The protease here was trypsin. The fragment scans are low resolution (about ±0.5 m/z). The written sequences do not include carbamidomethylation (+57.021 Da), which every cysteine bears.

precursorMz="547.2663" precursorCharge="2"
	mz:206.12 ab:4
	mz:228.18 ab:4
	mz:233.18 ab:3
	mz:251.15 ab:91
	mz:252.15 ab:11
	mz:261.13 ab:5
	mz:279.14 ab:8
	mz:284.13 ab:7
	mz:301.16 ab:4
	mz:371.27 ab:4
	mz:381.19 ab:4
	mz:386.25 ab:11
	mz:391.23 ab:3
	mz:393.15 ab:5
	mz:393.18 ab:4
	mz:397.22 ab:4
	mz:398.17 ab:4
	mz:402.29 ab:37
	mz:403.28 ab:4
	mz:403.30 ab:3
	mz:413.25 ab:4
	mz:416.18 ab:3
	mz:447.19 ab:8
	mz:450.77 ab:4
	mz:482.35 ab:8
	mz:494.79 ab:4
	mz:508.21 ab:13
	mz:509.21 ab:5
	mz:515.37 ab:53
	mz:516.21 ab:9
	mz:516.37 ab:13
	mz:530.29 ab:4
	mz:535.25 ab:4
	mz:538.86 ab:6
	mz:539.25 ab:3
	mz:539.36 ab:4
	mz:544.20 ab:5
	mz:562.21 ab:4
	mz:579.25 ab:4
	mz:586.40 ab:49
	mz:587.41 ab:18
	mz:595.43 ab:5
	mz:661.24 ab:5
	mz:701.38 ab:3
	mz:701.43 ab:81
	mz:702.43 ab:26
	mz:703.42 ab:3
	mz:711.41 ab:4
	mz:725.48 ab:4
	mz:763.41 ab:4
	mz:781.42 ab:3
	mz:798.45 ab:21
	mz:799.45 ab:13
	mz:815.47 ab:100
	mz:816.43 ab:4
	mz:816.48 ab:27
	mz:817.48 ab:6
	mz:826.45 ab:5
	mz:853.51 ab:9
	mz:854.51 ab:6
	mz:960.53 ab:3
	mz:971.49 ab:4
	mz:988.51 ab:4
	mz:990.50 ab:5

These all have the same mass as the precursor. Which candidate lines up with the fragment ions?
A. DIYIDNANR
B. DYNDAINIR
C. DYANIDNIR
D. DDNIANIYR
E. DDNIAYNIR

Candidate B: DYNDAINIR. Looking at matched b and y ions, we get 1 for A, 9 for B, 3 for C, 1 for D and 1 for E.

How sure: almost certain, 99%
Assigned peaks: 815.47 (y7), 251.15 (a2), 701.43 (y6), 515.37 (y4), 586.40 (y5), 402.29 (y3), 702.43 (y6 isotope), 798.45 (y7-NH3), 587.41 (y5 isotope), 799.45 (y7-NH3 isotope), 508.21 (b4), 516.21 (y4 isotope), 279.14 (b2), 509.21 (b4 isotope), 393.15 (b3), 261.13 (b2-H2O), 562.21 (b5-NH3), 579.25 (b5), 816.43 (y7 isotope), 403.28 (y3 isotope), 960.53 (y8-H2O)